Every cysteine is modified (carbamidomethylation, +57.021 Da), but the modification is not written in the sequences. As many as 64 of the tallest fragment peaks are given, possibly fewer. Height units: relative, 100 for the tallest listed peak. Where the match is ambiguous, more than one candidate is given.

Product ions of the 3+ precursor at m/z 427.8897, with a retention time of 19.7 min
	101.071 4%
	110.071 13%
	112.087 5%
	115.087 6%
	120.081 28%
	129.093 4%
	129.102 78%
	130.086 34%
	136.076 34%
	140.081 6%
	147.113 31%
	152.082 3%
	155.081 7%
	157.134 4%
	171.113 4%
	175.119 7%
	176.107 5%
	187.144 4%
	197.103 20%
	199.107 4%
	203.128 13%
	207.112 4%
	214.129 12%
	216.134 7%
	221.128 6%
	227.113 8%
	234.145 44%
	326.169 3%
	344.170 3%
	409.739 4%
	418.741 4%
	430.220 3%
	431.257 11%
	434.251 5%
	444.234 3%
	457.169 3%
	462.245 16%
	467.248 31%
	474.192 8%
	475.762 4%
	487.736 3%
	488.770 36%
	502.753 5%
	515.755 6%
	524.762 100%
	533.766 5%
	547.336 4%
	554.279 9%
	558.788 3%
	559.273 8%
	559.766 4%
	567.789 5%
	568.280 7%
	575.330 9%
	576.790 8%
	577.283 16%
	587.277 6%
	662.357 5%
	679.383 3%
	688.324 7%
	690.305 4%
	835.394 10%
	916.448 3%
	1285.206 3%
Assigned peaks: {"524.762": "b9 2+", "129.102": "y1-H2O", "234.145": "y2", "130.086": "y1-NH3", "467.248": "b8 2+", "147.113": "y1", "120.081": "F immonium", "197.103": "b2-NH3", "462.245": "b4", "214.129": "b2", "575.330": "b5", "474.192": "int(SRDD)", "559.273": "b10-H2O 2+", "568.280": "b10 2+", "216.134": "y2-H2O", "515.755": "b9-H2O 2+", "434.251": "a4", "112.087": "R-NH3 immonium", "662.357": "b6", "409.739": "b7 2+", "547.336": "a5", "690.305": "y6-NH3", "559.766": "b10-NH3 2+", "344.170": "b3-NH3", "444.234": "b4-H2O"}
Candidates, best first:
1. GRFTISRDDSK - good
2. GRFTLSRDDSK - speculative
Mass alone cannot separate the I and L versions.
Modified residues: none; Calculated monoisotopic mass: 1280.6473 Da; Precursor mass error: -0.0 ppm; Intensity explained: 62%; Backbone bonds with an ion: 8 of 10; Measured neutral mass: 1280.647 Da; Residues whose order the peaks leave open: G1-R2, F3-T4

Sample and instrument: Enzyme used for proteolysis: trypsin. How were the spectra acquired? On Q Exactive, using HCD.